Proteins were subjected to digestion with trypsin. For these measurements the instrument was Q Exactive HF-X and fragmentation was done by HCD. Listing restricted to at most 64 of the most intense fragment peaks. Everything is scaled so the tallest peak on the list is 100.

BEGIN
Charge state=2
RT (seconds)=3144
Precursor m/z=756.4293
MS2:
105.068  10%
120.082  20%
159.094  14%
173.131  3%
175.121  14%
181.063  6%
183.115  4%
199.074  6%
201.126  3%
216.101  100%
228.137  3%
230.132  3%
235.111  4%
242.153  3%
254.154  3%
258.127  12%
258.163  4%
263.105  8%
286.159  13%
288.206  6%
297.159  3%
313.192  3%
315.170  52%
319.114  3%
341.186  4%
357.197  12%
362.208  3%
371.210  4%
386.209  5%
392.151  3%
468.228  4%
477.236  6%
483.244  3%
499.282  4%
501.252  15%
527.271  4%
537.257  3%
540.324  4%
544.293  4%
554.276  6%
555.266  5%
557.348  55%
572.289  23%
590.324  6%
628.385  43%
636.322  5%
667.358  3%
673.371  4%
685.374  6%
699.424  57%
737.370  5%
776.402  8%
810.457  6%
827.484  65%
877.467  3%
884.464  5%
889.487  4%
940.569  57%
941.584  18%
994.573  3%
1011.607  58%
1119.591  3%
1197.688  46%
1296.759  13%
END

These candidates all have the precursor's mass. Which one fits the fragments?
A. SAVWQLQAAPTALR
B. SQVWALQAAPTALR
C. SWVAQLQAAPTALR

B
b and y ions that find a matching peak: 10 for A, 15 for B and 10 for C.

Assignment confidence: 99%
Annotated peaks: 175.121 [y1+]; 288.206 [y2+]; 557.348 [y5+]; 628.385 [y6+]; 699.424 [y7+]; 827.484 [y8+]; 940.569 [y9+]; 1011.607 [y10+]; 1197.688 [y11+]; 1296.759 [y12+]; 216.101 [b2+]; 315.170 [b3+]; 501.252 [b4+]; 572.289 [b5+]; 685.374 [b6+]; 540.324 [y5-NH3+]; 810.457 [y8-NH3+]; 994.573 [y10-NH3+]; 199.074 [b2-NH3+]; 297.159 [b3-H2O+]; 483.244 [b4-H2O+]; 554.276 [b5-H2O+]; 555.266 [b5-NH3+]; 667.358 [b6-H2O+]; 544.293 [a5+]; 228.137 [int(QV)]; 230.132 [int(WA-CO)]; 242.153 [int(LQ)]; 258.127 [int(WA)]; 258.163 [int(VW-CO)]; 286.159 [int(VW)]; 313.192 [int(ALQ)]; 341.186 [int(AAPT)]; 357.197 [int(VWA)]; 371.210 [int(WAL)]; 159.094 [imm. W]
Probable second peptide in the scan: FDETELWIDNTK, 2+, precursor 755.86. Ions: 263.105 [b2+]; 362.208 [y3+]; 392.151 [b3+]; 477.236 [y4+]; 590.324 [y5+]; 776.402 [y6+]; 889.487 [y7+]